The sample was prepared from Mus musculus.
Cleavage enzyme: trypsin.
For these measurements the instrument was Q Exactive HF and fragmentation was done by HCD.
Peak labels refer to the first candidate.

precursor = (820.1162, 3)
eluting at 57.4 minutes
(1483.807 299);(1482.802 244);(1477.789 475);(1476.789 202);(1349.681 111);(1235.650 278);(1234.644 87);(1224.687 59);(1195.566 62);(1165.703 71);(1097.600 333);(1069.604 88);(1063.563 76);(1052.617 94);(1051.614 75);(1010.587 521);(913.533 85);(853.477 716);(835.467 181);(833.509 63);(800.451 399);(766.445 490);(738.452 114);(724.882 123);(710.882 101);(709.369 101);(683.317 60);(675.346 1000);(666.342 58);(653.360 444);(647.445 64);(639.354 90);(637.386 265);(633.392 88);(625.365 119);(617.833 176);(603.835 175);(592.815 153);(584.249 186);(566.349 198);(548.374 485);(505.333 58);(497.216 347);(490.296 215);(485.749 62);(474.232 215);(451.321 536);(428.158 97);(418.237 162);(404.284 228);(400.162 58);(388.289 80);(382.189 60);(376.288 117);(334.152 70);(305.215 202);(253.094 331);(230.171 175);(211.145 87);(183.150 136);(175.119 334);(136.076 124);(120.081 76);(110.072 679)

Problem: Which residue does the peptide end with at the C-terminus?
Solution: K, lysine.

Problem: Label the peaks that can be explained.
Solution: 451.321: y1+ | 566.349: y2+ | 637.386: y3+ | 800.451: y4+ | 913.533: y5+ | 1010.587: y6+ | 1224.687: y8+ | 490.296: b2+ | 653.360: b3+ | 766.445: b4+ | 853.477: b5+ | 1097.600: b7+ | 617.833: b8++ | 1349.681: b9+ | 675.346: b9++ | 724.882: b10++ | 603.835: y8-H2O++ | 835.467: b5-H2O+ | 666.342: b9-H2O++ | 625.365: a3+ | 738.452: a4+ | 1069.604: a7+ | 183.150: internal PI-CO | 211.145: internal PI | 253.094: internal HD | 382.189: internal PFH | 400.162: internal FHD | 497.216: internal PFHD | 110.072: imm. H | 120.081: imm. F | 136.076: imm. Y | 305.215: intact tag

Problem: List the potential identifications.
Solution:
1. [TMTpro]-GQYISPFHDVPIYADK[TMTpro]: 99%

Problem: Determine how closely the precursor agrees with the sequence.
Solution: Error +3.2 ppm vs. calculated m/z 820.1136.

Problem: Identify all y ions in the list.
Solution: y1, y2, y3, y4, y5, y6 and y8.

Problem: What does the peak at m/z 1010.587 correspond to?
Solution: That peak, m/z 1010.587, is y6+: the last 6 residues (PIYADK), charge 1+.

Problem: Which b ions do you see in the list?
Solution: b2, b3, b4, b5, b7, b8, b9 and b10.